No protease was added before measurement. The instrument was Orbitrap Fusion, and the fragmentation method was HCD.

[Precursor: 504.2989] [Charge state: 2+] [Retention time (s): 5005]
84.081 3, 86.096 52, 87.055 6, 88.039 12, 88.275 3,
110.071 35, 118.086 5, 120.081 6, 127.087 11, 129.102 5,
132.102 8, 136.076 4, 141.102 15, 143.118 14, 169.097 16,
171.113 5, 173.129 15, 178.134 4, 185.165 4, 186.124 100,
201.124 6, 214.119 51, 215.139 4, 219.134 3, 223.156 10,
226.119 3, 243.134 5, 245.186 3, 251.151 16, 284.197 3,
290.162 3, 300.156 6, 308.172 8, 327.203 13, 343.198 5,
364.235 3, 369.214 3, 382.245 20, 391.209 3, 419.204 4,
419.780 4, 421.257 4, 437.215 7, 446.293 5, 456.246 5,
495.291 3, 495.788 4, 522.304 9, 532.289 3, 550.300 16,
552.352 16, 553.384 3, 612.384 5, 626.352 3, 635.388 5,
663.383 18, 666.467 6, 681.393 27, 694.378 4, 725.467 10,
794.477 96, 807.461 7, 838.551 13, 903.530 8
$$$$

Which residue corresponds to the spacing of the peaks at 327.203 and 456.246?
The gap amounts to 129.043; the matching residue is glutamate (E) at residue mass 129.043.

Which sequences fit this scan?
NVLEGIHLI, 0.99

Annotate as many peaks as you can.
imm(L/I) 86.10 | a1 87.06 | imm(H) 110.07 | y1 132.10 | a2 186.12 | b2 214.12 | internal-LE-CO 215.14 | internal-IH-CO 223.16 | internal-LE 243.13 | y2 245.19 | internal-IH 251.15 | internal-LEG 300.16 | internal-GIH 308.17 | b3 327.20 | y3-H2O 364.24 | y3 382.25 | internal-GIHL 421.26 | internal-EGIH 437.22 | b4 456.25 | precursor-H2O++ 495.29 | precursor-NH3++ 495.79 | y5 552.35 | b6 626.35 | y6-H2O 663.38 | y6 681.39 | y7 794.48
Apparently also in the isolation window: GILLRLPQV, 2+, precursor 504.83. Ions: y1 118.09 | b2 171.11 | b3 284.20 | y3 343.20 | b5 553.38 | y5 612.38 | b6 666.47 | y6 725.47 | y7 838.55